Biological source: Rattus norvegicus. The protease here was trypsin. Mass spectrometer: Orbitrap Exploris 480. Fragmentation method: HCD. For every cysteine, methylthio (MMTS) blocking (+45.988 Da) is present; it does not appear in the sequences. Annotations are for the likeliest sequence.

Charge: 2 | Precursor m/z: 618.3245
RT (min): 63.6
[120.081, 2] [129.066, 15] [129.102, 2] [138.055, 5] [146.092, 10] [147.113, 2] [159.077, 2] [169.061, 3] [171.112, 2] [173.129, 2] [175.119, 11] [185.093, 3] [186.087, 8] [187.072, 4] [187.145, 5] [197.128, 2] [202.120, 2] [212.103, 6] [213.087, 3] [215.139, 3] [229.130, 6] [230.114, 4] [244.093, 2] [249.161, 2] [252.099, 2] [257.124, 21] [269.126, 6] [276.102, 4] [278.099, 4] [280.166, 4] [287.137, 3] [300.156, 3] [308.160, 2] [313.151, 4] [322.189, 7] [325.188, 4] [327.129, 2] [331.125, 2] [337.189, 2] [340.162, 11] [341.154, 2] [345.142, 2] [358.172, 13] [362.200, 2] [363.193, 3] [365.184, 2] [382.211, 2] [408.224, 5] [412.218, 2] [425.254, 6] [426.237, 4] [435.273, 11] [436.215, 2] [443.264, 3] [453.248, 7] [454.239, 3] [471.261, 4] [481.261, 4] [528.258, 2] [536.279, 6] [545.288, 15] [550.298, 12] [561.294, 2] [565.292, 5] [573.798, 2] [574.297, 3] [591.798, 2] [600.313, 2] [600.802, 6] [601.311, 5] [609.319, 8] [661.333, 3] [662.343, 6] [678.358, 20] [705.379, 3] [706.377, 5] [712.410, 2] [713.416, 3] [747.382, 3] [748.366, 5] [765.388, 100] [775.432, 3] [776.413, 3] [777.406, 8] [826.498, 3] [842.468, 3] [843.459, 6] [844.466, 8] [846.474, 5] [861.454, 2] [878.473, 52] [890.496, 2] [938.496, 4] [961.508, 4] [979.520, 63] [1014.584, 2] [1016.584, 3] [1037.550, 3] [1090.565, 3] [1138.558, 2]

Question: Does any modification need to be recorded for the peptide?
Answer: The answer is no.

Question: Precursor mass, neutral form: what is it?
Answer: It is 1234.634 Da, since (m/z − 1.00728) × 2 gives that value.

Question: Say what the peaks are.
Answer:
mz,ion
175.12,y1 +R
322.19,y2 +F
435.27,y3 +L
550.30,y4 +D
678.36,y5 +Q
765.39,y6 +S
878.47,y7 +L
979.52,y8 +T
129.07,b2 +AG
257.12,b3 +Q
358.17,b4 +T
471.26,b5 +L
661.33,y5-NH3
747.38,y6-H2O
748.37,y6-NH3
861.45,y7-NH3
961.51,y8-H2O
481.26,y8-H2O^2+
545.29,y9-H2O^2+
573.80,y10-H2O^2+
574.30,y10-NH3^2+
340.16,b4-H2O
453.25,b5-H2O
229.13,a3
443.26,a5
609.32,precursor-H2O^2+
186.09,internal-GQ
187.15,internal-TL-CO
197.13,internal-TL-H2O
202.12,internal-QT-CO
212.10,internal-QT-H2O
215.14,internal-TL
230.11,internal-QT
244.09,internal-QD
269.13,internal-GQT-H2O
287.14,internal-GQT
331.13,internal-SQD
120.08,immonium F

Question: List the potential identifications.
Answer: AGQTLSQDLFR
ID confidence: near certain
Close rivals: nothing close

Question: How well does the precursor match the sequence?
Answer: The theoretical value, m/z 618.3226, yields a relative error of +3.1 ppm.

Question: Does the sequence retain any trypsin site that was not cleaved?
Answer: Missed cleavages: none.

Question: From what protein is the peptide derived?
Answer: 3-hydroxyisobutyryl-CoA hydrolase, mitochondrial (Hibch, Q5XIE6), residues 108 to 118.

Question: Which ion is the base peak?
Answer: You are looking at y6 at m/z 765.388, which corresponds to the last 6 residues (SQDLFR), charge 1+.